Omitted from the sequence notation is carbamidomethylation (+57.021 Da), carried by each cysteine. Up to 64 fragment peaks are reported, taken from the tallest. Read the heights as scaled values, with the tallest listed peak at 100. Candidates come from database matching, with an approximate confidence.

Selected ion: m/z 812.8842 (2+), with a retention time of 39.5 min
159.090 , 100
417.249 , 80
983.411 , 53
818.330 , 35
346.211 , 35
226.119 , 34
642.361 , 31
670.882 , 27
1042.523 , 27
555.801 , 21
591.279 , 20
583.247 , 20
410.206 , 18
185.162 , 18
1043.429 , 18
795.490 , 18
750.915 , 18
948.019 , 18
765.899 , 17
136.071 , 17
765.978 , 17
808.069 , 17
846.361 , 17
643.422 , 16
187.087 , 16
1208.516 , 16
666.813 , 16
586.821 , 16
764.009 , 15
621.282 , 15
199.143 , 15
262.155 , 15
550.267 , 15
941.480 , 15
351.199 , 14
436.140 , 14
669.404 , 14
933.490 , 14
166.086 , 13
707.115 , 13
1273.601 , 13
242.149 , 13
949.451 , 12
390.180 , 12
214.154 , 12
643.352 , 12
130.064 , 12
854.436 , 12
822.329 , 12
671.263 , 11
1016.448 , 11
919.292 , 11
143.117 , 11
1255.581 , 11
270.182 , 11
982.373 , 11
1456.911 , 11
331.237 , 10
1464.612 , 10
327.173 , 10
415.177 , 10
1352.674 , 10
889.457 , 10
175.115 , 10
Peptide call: VVFAPQPDSTSSGWF, probability 99%
Modifications: none; Elemental formula: C76H105N17O23; Calculated mass: 1623.7569 Da; Bond coverage: 9 of 14; Neutral mass: 1623.754 Da; Order taken from the database: P5-Q6, P7-D8, S11-G13
Fragment matches: imm W = 159.090, y1 = 166.086, b2 = 199.143, b3 = 346.211, b4 = 417.249, y5 = 583.247, b6 = 642.361, b8 = 854.436, b9 = 941.480, y9 = 983.411, b10 = 1042.523, y11 = 1208.516, b13-H2O = 1255.581, b13 = 1273.601

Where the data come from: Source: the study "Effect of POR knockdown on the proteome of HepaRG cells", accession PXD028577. The biological source of the sample is Homo sapiens. The sample: strain: HepaRG; material: differentiated HepaRG cells. Protease used: trypsin. The instrument in this experiment was 6550 iFunnel Q-TOF LC/MS.